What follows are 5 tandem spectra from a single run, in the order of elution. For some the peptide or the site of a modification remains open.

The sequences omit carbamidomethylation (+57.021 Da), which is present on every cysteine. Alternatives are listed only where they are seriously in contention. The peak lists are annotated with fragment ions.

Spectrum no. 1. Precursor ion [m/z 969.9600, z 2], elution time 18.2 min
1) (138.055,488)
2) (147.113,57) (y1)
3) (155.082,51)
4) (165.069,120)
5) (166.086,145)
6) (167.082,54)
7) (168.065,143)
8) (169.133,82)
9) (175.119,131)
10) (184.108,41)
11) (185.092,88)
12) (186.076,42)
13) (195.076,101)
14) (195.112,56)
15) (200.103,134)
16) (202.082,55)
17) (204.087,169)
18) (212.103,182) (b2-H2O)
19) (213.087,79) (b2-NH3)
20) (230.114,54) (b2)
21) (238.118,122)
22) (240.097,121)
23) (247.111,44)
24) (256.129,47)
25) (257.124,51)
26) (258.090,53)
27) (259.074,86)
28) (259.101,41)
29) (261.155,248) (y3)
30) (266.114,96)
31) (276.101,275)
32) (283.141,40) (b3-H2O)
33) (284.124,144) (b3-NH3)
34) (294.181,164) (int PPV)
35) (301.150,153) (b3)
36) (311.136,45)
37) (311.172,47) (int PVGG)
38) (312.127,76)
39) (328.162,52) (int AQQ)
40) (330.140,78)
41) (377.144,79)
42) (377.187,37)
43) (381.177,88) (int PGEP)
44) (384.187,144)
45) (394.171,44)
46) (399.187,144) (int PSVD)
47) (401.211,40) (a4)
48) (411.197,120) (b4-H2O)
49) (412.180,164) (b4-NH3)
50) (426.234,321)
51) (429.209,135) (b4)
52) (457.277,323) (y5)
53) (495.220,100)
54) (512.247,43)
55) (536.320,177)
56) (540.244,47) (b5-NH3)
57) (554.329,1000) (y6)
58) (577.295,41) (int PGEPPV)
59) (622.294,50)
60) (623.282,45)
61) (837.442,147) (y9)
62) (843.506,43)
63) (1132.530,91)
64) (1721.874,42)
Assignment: QTAQQM(ox)PSVDPGEPPVGGK
P(correct): 0.90
Lower-ranked matches: none
Modified residues: oxidation on M6 | Monoisotopic mass: 1937.9153 Da | Bond coverage: 8 of 18 | Measured neutral mass: 1937.905 Da

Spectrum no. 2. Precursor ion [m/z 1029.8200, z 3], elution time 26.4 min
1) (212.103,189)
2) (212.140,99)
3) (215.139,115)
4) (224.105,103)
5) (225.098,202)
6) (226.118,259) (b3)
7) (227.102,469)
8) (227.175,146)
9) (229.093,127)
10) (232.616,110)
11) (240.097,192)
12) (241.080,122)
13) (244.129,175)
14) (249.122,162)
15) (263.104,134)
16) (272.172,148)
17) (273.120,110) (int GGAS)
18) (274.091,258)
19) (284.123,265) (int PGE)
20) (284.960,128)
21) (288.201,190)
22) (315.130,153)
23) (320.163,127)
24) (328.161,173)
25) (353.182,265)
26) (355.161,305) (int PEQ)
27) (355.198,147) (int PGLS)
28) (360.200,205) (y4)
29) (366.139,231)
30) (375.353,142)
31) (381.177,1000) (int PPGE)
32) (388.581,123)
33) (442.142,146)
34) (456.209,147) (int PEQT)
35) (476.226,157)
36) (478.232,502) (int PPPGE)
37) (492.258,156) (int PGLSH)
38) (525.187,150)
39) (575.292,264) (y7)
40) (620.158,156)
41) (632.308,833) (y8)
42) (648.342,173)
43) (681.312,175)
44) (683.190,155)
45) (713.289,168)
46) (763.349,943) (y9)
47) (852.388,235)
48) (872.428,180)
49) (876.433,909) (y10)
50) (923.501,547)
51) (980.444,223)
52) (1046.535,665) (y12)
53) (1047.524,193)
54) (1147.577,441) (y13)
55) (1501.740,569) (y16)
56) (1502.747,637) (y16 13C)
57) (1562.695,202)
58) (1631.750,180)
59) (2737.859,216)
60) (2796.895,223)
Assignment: GAPPPGEPGLSHSGSEQ(deam)PEQTGLLMGGASGGAR
P(correct): 0.55
Lower-ranked matches: GAPPPGEPGLSHSGSEQPEQTGLLMGGASGGAR with an M+1 precursor (prob. 0.25); GAPPPGEPGLSHSGSEQPEQ(deam)TGLLMGGASGGAR (prob. 0.10)
Measured neutral mass: 3086.438 Da

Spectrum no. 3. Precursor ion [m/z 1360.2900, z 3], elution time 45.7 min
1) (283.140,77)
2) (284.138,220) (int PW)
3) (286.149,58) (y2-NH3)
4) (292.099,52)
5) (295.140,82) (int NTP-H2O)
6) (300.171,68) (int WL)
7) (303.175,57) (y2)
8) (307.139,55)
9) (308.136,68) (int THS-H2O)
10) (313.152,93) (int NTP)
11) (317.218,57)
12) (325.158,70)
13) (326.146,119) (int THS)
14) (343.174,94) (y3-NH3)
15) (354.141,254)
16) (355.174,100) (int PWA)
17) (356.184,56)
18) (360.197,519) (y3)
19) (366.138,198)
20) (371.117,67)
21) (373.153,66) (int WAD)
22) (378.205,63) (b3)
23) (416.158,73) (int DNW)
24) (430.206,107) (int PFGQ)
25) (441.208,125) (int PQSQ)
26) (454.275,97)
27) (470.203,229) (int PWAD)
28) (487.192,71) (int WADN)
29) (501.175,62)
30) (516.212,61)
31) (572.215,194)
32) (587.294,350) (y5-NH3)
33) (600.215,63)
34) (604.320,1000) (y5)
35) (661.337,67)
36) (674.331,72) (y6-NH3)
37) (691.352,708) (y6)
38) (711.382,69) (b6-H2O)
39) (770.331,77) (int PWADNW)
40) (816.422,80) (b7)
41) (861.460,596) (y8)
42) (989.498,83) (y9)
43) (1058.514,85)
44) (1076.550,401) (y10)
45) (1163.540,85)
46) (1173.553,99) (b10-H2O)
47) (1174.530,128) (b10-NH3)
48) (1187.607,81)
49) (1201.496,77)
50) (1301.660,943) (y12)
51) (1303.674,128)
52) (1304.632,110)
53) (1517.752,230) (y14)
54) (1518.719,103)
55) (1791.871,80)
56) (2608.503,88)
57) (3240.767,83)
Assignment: YLTLTHSCNTPWADNWLVDTGDSEPQSQGLSPFGQR with an M+1 precursor
P(correct): 0.35
Lower-ranked matches: YLTLTHSCNTPWADN(deam)WLVDTGDSEPQSQGLSPFGQR (prob. 0.30); YLTLTHSCN(deam)TPWADNWLVDTGDSEPQSQGLSPFGQR (prob. 0.20)
Measured neutral mass: 4077.848 Da (M+1 peak)

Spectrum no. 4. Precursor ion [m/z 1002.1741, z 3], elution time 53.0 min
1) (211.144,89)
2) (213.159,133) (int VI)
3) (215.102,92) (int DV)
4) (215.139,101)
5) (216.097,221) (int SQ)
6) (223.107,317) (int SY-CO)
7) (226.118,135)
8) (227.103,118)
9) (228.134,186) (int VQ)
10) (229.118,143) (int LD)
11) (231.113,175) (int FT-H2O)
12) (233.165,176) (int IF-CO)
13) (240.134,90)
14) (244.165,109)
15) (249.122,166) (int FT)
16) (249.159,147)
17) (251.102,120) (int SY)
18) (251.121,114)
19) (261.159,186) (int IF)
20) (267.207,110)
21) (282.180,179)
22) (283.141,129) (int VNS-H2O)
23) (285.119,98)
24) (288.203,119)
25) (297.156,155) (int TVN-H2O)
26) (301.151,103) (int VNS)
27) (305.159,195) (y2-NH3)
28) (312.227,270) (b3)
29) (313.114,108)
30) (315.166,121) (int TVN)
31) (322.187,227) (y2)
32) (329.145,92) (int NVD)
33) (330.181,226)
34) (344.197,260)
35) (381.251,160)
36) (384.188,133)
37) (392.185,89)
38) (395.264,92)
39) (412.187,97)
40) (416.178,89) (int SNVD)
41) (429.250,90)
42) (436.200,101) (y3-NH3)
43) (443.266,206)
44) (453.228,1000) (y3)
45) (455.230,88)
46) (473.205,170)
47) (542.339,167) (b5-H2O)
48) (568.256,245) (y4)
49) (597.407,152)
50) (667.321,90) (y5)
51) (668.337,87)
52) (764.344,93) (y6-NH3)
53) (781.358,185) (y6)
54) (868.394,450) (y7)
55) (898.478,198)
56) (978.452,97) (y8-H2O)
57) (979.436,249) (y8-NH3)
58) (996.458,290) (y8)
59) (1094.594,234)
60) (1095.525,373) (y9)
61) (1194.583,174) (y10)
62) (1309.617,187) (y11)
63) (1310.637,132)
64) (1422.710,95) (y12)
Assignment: VVIFTVNSLGSSQSYLDVVQSNVDMFR
P(correct): 0.90
Lower-ranked matches: none
Modified residues: none | Monoisotopic mass: 3003.5012 Da | Bond coverage: 12 of 26 | Measured neutral mass: 3003.500 Da

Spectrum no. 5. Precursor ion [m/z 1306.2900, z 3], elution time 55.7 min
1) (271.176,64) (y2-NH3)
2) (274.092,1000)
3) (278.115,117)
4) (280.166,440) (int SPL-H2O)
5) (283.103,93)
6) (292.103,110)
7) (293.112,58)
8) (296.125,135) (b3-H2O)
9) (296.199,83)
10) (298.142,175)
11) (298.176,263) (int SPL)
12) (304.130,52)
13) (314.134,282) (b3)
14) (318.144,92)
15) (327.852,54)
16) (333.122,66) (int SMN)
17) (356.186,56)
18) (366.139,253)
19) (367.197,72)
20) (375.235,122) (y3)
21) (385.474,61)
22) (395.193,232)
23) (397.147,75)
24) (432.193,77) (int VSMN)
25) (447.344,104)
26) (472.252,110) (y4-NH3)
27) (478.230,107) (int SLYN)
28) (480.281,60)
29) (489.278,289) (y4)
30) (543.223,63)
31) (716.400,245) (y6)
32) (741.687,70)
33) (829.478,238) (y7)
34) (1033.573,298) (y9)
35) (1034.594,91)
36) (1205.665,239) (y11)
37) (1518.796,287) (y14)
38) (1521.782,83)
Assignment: ESPLSLYNEELVSMNVQGDYEPTDATGFININSLR with an M+1 precursor
P(correct): 0.50
Lower-ranked matches: none
Measured neutral mass: 3915.848 Da (M+1 peak)

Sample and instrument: The sample was obtained from Homo sapiens. Recorded for this sample: material: urinary exosomes. For digestion, trypsin was used. MS2 fragmentation method: HCD.